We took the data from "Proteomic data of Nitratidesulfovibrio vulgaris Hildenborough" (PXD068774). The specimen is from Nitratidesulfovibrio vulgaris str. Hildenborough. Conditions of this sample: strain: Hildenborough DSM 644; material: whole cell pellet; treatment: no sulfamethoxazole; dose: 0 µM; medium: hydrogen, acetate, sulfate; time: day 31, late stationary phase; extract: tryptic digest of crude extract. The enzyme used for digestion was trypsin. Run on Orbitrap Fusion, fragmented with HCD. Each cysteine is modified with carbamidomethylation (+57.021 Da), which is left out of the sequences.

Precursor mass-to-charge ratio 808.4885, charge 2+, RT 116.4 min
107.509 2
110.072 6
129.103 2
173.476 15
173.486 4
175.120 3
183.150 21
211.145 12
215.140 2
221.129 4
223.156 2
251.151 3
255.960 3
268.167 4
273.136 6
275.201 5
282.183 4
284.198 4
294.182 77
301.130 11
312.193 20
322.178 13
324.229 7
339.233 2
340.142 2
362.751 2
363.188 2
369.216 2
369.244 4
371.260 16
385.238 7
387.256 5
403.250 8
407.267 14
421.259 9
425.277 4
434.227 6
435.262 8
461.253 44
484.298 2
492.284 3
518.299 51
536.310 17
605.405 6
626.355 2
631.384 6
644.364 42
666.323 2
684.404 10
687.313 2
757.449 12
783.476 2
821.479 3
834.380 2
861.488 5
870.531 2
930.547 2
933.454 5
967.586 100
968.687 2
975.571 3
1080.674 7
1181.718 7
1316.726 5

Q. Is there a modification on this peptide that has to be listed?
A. Yes. Modification(s): cyclisation to pyroglutamate on the N-terminus.

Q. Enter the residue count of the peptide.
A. It has 15 residues.

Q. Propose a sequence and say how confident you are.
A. {"(pyro)-QLPITLPILPIASEK": 0.99}

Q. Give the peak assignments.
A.
129.10,y1-H2O
183.15,int LP-CO
211.15,int LP
215.14,int IT
282.18,int PIA
294.18,a3
312.19,int PIT
322.18,b3
324.23,int LPI
363.19,y3
369.22,int PIAS
407.27,a4
425.28,int LPIT
434.23,y4
435.26,b4
484.30,y9 2+
518.30,b5-H2O
536.31,b5
605.41,int PILPIA
626.36,y6-H2O
631.38,b6-H2O
644.36,y6
757.45,y7
870.53,y8
967.59,y9
1080.67,y10
1181.72,y11

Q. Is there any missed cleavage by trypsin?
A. The peptide contains none.

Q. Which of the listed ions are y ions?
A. y3, y4, y6, y7, y8, y9, y10 and y11.

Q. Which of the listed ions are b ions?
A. b3, b4 and b5.